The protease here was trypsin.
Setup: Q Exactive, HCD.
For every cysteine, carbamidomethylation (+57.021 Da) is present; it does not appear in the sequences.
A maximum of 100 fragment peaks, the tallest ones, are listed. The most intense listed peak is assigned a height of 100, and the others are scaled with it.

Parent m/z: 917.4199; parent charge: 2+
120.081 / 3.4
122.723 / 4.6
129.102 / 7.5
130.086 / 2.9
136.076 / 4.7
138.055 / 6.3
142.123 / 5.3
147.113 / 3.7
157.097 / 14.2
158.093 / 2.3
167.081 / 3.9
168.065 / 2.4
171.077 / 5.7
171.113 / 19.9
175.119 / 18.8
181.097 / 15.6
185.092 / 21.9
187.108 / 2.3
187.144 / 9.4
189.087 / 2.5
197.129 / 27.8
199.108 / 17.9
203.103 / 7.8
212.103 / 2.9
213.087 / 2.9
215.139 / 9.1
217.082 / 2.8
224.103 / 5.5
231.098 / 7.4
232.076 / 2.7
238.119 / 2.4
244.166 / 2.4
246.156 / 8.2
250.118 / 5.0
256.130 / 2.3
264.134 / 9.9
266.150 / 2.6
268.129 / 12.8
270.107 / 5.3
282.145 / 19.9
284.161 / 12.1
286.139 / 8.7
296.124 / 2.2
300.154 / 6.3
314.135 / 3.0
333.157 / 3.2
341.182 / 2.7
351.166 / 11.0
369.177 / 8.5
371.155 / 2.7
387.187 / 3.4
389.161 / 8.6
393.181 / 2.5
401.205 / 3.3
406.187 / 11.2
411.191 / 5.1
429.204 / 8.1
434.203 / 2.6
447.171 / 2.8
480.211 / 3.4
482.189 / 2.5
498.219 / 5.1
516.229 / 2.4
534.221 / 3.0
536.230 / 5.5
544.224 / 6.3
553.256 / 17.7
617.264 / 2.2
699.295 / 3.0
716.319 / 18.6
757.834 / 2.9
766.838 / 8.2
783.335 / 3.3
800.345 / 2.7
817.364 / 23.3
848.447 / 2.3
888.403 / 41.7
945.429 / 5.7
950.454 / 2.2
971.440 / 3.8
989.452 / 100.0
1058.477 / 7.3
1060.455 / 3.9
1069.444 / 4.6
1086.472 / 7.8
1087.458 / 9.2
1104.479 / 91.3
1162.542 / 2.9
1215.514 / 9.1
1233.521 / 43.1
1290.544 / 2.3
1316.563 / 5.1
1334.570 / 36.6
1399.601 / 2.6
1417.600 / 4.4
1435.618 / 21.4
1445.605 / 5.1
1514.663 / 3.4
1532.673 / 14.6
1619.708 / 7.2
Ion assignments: 989.452 (y8) | 1104.479 (y9) | 1233.521 (y10) | 888.403 (y7) | 1334.570 (y11) | 197.129 (b2-H2O) | 817.364 (y6) | 185.092 (internal SP) | 1435.618 (y12) | 171.113 (internal PT-CO) | 282.145 (internal PTT-H2O) | 175.119 (y1) | 716.319 (y5) | 199.108 (internal PT) | 553.256 (y4) | 181.097 (internal PT-H2O) | 1532.673 (y13) | 157.097 (internal SP-CO) | 268.129 (internal TSP-H2O) | 284.161 (b3-H2O) | 406.187 (y3) | 187.144 (a2) | 1087.458 (y9-NH3) | 215.139 (b2) | 1215.514 (y10-H2O) | 286.139 (internal TSP) | 389.161 (y3-NH3) | 246.156 (y2) | 766.838 (y13 2+) | 203.103 (internal TT) | 1086.472 (y9-H2O) | 231.098 (internal TE) | 1619.708 (y14) | 544.224 (internal PTTED) | 300.154 (internal PTT) | 171.077 (internal TS-H2O) | 536.230 (y4-NH3) | 1316.563 (y11-H2O) | 136.076 (imm Y) | 1417.600 (y12-H2O) | 167.081 (internal SP-H2O) | 971.440 (y8-H2O) | 1514.663 (y13-H2O) | 120.081 (imm F) | 387.187 (internal TSPT) | 699.295 (y5-NH3) | 213.087 (internal TE-H2O) | 757.834 (y13-H2O 2+) | 217.082 (internal DT) | 447.171 (internal TTED) | 232.076 (internal CA) | 800.345 (y6-NH3) | 189.087 (internal TS) | 158.093 (y1-NH3) | 617.264 (y10 2+)
Shortlist:
1. ITSPTTEDTATYFCAR: secure, 99%
Calculated monoisotopic mass: 1832.8251 Da | Intensity explained: 81% | Bond coverage: 14 of 15 | Neutral mass: 1832.825 Da | Order not shown by the fragments: I1-T2